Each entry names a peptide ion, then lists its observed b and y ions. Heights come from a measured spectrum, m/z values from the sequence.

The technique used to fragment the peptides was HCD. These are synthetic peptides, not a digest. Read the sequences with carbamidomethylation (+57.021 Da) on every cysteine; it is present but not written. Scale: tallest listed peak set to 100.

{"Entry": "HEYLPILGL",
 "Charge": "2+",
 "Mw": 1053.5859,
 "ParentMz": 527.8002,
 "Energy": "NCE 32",
 "peaks": [[132.102, 27, "y1+"], [189.123, 47, "y2+"], [267.109, 19, "b2+"], [302.207, 15, "y3+"], [320.658, 15, "b5++"], [430.172, 25, "b3+"], [512.344, 2, "y5+"], [543.256, 100, "b4+"], [640.309, 19, "b5+"], [753.393, 78, "b6+"], [866.477, 11, "b7+"], [923.499, 6, "b8+"]]}

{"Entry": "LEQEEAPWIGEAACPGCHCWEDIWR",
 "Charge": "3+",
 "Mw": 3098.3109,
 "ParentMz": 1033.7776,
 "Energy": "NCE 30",
 "peaks": [[175.119, 23, "y1+"], [243.134, 34, "b2+"], [361.198, 16, "y2+"], [371.193, 32, "b3+"], [474.282, 40, "y3+"], [500.235, 15, "b4+"], [589.309, 22, "y4+"], [629.278, 11, "b5+"], [700.315, 17, "b6+"], [718.352, 10, "y5+"], [758.316, 54, "y11++"], [838.332, 23, "y12++"], [873.850, 9, "y13++"], [904.431, 16, "y6+"], [909.369, 22, "y14++"], [973.890, 4, "y15++"], [1002.401, 71, "y16++"], [1058.943, 41, "y17++"], [1064.462, 25, "y7+"], [1151.983, 10, "y18++"], [1200.509, 100, "y19++"], [1201.521, 87, "y8+"], [1236.028, 22, "y20++"], [1365.070, 4, "y22++"], [1418.573, 5, "y10+"], [1515.626, 76, "y11+"], [1675.656, 14, "y12+"]]}

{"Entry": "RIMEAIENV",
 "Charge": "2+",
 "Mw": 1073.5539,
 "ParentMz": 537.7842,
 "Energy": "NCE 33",
 "peaks": [[118.086, 12, "y1+"], [232.129, 21, "y2+"], [265.641, 2, "b4++"], [301.160, 3, "b5++"], [361.172, 2, "y3+"], [401.233, 4, "b3+"], [530.276, 28, "b4+"], [601.313, 100, "b5+"], [714.397, 72, "b6+"], [843.439, 71, "b7+"], [957.482, 23, "b8+"]]}

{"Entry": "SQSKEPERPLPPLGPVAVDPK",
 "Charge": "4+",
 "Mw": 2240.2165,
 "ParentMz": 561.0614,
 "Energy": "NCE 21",
 "peaks": [[216.098, 4, "b2+"], [244.166, 63, "y2+"], [359.193, 2, "y3+"], [363.213, 58, "y7++"], [384.872, 2, "b10+++"], [391.724, 45, "y8++"], [417.223, 46, "b11+++"], [449.574, 16, "b12+++"], [458.261, 11, "y4+"], [487.268, 4, "b13+++"], [506.275, 17, "b14+++"], [529.298, 29, "y5+"], [538.626, 5, "b15+++"], [571.649, 9, "b16+++"], [576.804, 59, "b10++"], [595.328, 11, "b17+++"], [625.330, 16, "b11++"], [628.366, 14, "y6+"], [673.857, 1, "b12++"], [676.049, 2, "y19+++"], [725.419, 19, "y7+"], [730.399, 61, "b13++"], [758.910, 100, "b14++"], [782.441, 23, "y8+"], [856.970, 7, "b16++"], [892.489, 5, "b17++"], [895.525, 3, "y9+"]]}

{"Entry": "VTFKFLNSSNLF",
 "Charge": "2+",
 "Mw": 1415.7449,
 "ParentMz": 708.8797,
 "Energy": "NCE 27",
 "peaks": [[166.086, 24, "y1+"], [201.123, 35, "b2+"], [279.170, 37, "y2+"], [348.192, 1, "b3+"], [393.213, 3, "y3+"], [425.745, 3, "b7++"], [469.261, 11, "b8++"], [476.287, 8, "b4+"], [480.245, 3, "y4+"], [512.777, 4, "b9++"], [567.277, 3, "y5+"], [569.798, 24, "b10++"], [608.822, 4, "y10++"], [623.355, 14, "b5+"], [626.340, 64, "b11++"], [659.346, 1, "y11++"], [681.320, 6, "y6+"], [736.439, 40, "b6+"], [794.404, 2, "y7+"], [850.482, 24, "b7+"], [937.514, 14, "b8+"], [941.473, 3, "y8+"], [1024.546, 21, "b9+"], [1069.568, 6, "y9+"], [1138.589, 100, "b10+"], [1216.636, 14, "y10+"], [1251.673, 10, "b11+"], [1317.684, 3, "y11+"]]}

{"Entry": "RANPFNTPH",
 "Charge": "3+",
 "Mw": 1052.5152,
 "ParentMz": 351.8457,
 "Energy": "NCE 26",
 "peaks": [[156.077, 11, "y1+"], [228.146, 3, "b2+"], [253.130, 33, "y2+"], [342.188, 100, "b3+"], [354.177, 3, "y3+"], [356.674, 4, "y6++"], [439.241, 3, "b4+"], [468.220, 19, "y4+"], [586.310, 2, "b5+"], [615.289, 3, "y5+"]]}

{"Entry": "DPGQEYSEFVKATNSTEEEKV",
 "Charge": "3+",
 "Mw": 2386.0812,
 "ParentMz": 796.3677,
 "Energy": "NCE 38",
 "peaks": [[118.086, 9, "y1+"], [213.087, 100, "b2+"], [246.181, 92, "y2+"], [270.108, 59, "b3+"], [375.224, 17, "y3+"], [398.167, 36, "b4+"], [504.266, 13, "y4+"], [527.210, 35, "b5+"], [618.309, 9, "y11++"], [633.309, 9, "y5+"], [690.273, 16, "b6+"], [734.357, 9, "y6+"], [821.389, 12, "y7+"], [906.348, 5, "b8+"], [1036.479, 15, "y9+"], [1053.416, 9, "b9+"], [1107.516, 24, "y10+"], [1235.611, 15, "y11+"]]}

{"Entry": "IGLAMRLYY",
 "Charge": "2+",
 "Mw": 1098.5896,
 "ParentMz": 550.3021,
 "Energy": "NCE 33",
 "peaks": [[171.113, 21, "b2+"], [182.081, 18, "y1+"], [284.197, 11, "b3+"], [321.691, 2, "b6++"], [345.145, 6, "y2+"], [355.234, 2, "b4+"], [614.330, 8, "y4+"], [642.376, 10, "b6+"], [745.370, 37, "y5+"], [755.460, 10, "b7+"], [816.407, 74, "y6+"], [918.523, 11, "b8+"], [929.491, 28, "y7+"], [986.513, 100, "y8+"]]}

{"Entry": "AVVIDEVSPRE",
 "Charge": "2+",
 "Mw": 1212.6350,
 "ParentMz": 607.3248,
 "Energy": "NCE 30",
 "peaks": [[171.113, 58, "b2+"], [270.181, 55, "b3+"], [383.265, 6, "b4+"], [401.214, 14, "y3+"], [472.738, 3, "y8++"], [488.246, 38, "y4+"], [587.315, 31, "y5+"], [627.335, 6, "b6+"], [716.357, 30, "y6+"], [831.384, 100, "y7+"], [944.468, 68, "y8+"], [1043.537, 33, "y9+"]]}

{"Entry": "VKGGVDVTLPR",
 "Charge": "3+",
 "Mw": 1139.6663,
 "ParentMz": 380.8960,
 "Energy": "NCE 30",
 "peaks": [[136.589, 2, "y2++"], [175.119, 24, "y1+"], [193.132, 1, "y3++"], [228.171, 8, "b2+"], [272.172, 66, "y2+"], [278.658, 4, "b6++"], [285.192, 1, "b3+"], [342.214, 6, "b4+"], [385.256, 38, "y3+"], [441.282, 5, "b5+"], [486.303, 100, "y4+"], [521.306, 2, "y10++"], [556.309, 46, "b6+"], [585.372, 9, "y5+"], [655.377, 7, "b7+"], [700.399, 4, "y6+"], [756.425, 2, "b8+"], [913.510, 2, "y9+"]]}

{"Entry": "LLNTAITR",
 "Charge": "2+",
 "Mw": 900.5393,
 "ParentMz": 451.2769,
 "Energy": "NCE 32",
 "peaks": [[175.119, 19, "y1+"], [227.175, 18, "b2+"], [276.167, 5, "y2+"], [341.218, 3, "b3+"], [389.251, 11, "y3+"], [442.266, 2, "b4+"], [460.288, 17, "y4+"], [561.336, 24, "y5+"], [675.378, 100, "y6+"], [788.462, 18, "y7+"]]}

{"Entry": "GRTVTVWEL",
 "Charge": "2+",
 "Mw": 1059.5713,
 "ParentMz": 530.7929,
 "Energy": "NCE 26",
 "peaks": [[132.102, 24, "y1+"], [261.145, 9, "y2+"], [400.724, 14, "b7++"], [414.246, 5, "b4+"], [447.224, 10, "y3+"], [465.246, 13, "b8++"], [515.294, 10, "b5+"], [614.362, 90, "b6+"], [800.441, 100, "b7+"], [929.484, 60, "b8+"]]}